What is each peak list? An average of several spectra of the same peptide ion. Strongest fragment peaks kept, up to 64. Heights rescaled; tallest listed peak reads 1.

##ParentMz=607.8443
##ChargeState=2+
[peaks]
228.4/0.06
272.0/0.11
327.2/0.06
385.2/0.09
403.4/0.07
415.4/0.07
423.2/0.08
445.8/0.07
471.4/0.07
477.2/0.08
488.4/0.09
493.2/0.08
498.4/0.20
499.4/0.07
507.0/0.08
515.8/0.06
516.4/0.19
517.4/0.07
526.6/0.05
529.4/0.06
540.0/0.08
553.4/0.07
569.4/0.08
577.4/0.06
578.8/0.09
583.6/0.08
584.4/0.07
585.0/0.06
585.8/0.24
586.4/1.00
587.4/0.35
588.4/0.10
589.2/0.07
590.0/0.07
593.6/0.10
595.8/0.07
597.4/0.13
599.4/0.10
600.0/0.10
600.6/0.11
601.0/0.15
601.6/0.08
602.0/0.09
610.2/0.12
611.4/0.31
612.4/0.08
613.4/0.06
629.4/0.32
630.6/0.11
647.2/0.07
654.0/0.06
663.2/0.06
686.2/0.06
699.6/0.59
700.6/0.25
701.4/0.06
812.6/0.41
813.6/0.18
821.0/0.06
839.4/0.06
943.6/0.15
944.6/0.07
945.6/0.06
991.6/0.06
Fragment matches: 586.4 (y5), 699.6 (y6 +L), 812.6 (y7 +L), 943.6 (y8 +M), 403.4 (b4), 516.4 (b5 +L), 629.4 (b6 +L), 471.4 (y4-H2O), 569.4 (y5-NH3), 385.2 (b4-H2O), 498.4 (b5-H2O), 611.4 (b6-H2O), 488.4 (a5), 499.4 (b5-H2O isotope), 517.4 (b5 isotope), 587.4 (y5 isotope), 612.4 (b6-H2O isotope), 630.6 (b6 isotope), 700.6 (y6 isotope), 813.6 (y7 isotope), 944.6 (y8 isotope)
Interpretation: TGLMLLPLNDK
Match confidence: 0.99
Mods: none
Elemental formula: C54H95N13O16S
Calculated monoisotopic mass: 1213.6740 Da
Bond coverage: 4 of 10
Protein's organism: Danio rerio

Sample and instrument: The biological material was derived from Danio rerio. Fragmentation was carried out by CID. Expect fragment mass errors of up to 0.5 m/z.